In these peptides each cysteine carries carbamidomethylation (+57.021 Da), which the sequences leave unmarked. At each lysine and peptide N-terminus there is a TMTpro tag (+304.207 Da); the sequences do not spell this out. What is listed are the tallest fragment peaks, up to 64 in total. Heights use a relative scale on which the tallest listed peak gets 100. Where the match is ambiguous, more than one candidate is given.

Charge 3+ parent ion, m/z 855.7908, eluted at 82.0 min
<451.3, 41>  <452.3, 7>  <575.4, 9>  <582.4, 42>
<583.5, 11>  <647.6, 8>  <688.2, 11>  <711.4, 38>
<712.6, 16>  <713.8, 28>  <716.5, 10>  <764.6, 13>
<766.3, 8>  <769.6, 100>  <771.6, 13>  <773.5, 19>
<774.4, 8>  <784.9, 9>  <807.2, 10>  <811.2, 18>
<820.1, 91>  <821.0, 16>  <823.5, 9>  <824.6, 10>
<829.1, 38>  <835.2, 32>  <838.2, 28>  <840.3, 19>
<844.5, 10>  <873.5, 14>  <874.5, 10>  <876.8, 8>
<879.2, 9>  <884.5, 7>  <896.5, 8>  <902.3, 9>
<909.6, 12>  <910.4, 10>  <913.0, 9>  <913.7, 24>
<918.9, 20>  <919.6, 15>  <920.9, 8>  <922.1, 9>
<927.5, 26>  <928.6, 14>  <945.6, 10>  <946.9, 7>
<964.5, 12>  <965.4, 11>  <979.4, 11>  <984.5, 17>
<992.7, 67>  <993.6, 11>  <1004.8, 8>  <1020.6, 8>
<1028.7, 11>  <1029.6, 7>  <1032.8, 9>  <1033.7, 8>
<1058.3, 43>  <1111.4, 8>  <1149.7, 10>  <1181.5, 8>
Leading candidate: QNVQVFEFQLTSEEMK
Conf.: 0.99
Calculated monoisotopic mass: 2564.3442 Da
Matched intensity: 48%
Backbone bonds with an ion: 9 of 15
Measured neutral mass: 2564.351 Da
Order not shown by the fragments: Q1-Q4, F8-L10, S12-E13
Annotated peaks:
<451.3, 41>[y1]  <452.3, 7>[y1 13C]  <575.4, 9>[unknown]  <582.4, 42>[y2]
<583.5, 11>[y2 13C]  <647.6, 8>[unknown]  <688.2, 11>[unknown]  <711.4, 38>[y3]
<712.6, 16>[unknown]  <713.8, 28>[unknown]  <716.5, 10>[unknown]  <764.6, 13>[unknown]
<766.3, 8>[unknown]  <769.6, 100>[b10^2]  <771.6, 13>[unknown]  <773.5, 19>[y10^2]
<774.4, 8>[unknown]  <784.9, 9>[unknown]  <807.2, 10>[unknown]  <811.2, 18>[unknown]
<820.1, 91>[b11^2]  <821.0, 16>[unknown]  <823.5, 9>[unknown]  <824.6, 10>[unknown]
<829.1, 38>[unknown]  <835.2, 32>[unknown]  <838.2, 28>[unknown]  <840.3, 19>[unknown]
<844.5, 10>[unknown]  <873.5, 14>[b5]  <874.5, 10>[b5 13C]  <876.8, 8>[unknown]
<879.2, 9>[unknown]  <884.5, 7>[unknown]  <896.5, 8>[y12^2]  <902.3, 9>[unknown]
<909.6, 12>[unknown]  <910.4, 10>[unknown]  <913.0, 9>[unknown]  <913.7, 24>[unknown]
<918.9, 20>[unknown]  <919.6, 15>[unknown]  <920.9, 8>[unknown]  <922.1, 9>[unknown]
<927.5, 26>[y5]  <928.6, 14>[y5 13C]  <945.6, 10>[unknown]  <946.9, 7>[unknown]
<964.5, 12>[unknown]  <965.4, 11>[unknown]  <979.4, 11>[unknown]  <984.5, 17>[unknown]
<992.7, 67>[b14^2]  <993.6, 11>[unknown]  <1004.8, 8>[unknown]  <1020.6, 8>[b6]
<1028.7, 11>[unknown]  <1029.6, 7>[unknown]  <1032.8, 9>[unknown]  <1033.7, 8>[unknown]
<1058.3, 43>[b15^2]  <1111.4, 8>[unknown]  <1149.7, 10>[b7]  <1181.5, 8>[unknown]

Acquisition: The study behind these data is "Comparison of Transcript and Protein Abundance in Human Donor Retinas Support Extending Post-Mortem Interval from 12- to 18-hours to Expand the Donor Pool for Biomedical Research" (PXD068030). Species of origin: Homo sapiens. Recorded for this sample: material: retina (macular punch inferior to fovea); mixed in multiplex: post-mortem interval 12 h and 18 h, 7 donors; fraction: high pH fraction 28% acetonitrile. Proteolysis: trypsin. The measurements used Orbitrap Eclipse as the mass spectrometer and CID for fragmentation. MS2 resolution: low (0.5 m/z tolerance).